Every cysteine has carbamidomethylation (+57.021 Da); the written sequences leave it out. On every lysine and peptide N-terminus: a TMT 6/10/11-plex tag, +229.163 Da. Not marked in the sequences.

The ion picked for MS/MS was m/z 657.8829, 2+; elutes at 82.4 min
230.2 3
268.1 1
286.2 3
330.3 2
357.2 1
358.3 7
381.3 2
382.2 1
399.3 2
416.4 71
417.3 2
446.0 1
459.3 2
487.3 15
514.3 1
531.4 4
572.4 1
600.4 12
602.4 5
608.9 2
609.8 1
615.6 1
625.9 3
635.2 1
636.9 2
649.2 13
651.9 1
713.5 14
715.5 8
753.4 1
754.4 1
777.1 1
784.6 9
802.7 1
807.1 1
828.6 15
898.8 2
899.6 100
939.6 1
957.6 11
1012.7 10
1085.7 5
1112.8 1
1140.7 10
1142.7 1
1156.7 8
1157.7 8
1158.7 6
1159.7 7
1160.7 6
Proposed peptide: QELLADIQR (99%)
Molecular formula: C54[13C]4H100N15[15N]O18
Theoretical neutral mass: 1313.7506 Da
Precursor error: +0.5 ppm
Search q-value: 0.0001
Species: Homo sapiens
Observed mass: 1313.751 Da
Order taken from the database: none
Peak labels: y2-NH3 286.2; a1 330.3; b1 358.3; y3 416.4; y3 M+1 417.3; a2 459.3; b2 487.3; y4 531.4; b3 600.4; y5 602.4; p-H2O 2+ 649.2; b4 713.5; y6 715.5; b5 784.6; y7 828.6; b6 899.6; y8 957.6; b7 1012.7; b8 1140.7

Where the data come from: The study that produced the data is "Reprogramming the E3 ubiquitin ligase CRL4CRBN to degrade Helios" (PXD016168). Material from Homo sapiens was analysed. Protease: trypsin. Measured on Orbitrap Fusion Lumos (CID). Low-resolution MS/MS; allow 0.5 m/z on fragment masses.